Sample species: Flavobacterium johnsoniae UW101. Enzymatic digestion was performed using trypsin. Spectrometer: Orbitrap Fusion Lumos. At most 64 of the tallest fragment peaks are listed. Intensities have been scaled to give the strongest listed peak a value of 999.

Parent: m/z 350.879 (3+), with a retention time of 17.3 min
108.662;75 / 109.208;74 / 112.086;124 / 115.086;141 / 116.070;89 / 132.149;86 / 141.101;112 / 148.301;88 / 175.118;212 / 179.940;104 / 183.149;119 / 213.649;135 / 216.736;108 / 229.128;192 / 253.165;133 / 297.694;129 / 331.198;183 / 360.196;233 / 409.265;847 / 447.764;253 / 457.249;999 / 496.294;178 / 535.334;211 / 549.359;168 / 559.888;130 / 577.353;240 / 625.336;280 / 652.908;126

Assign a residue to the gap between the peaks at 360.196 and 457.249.
Peak-to-peak difference 97.053; matches proline (P), residue mass 97.053.

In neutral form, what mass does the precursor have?
It is 1049.615 Da, since (m/z − 1.00728) × 3 gives that value.

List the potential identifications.
1. RLRPAPQGR, near certain, 99%

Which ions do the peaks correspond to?
mz,ion
112.086,immonium R-NH3
175.118,y1
213.649,b3^2
229.128,y4^2
253.165,b2-NH3
297.694,b5^2
360.196,y3
409.265,b3-NH3
447.764,y8^2
457.249,y4
577.353,b5-NH3
625.336,y6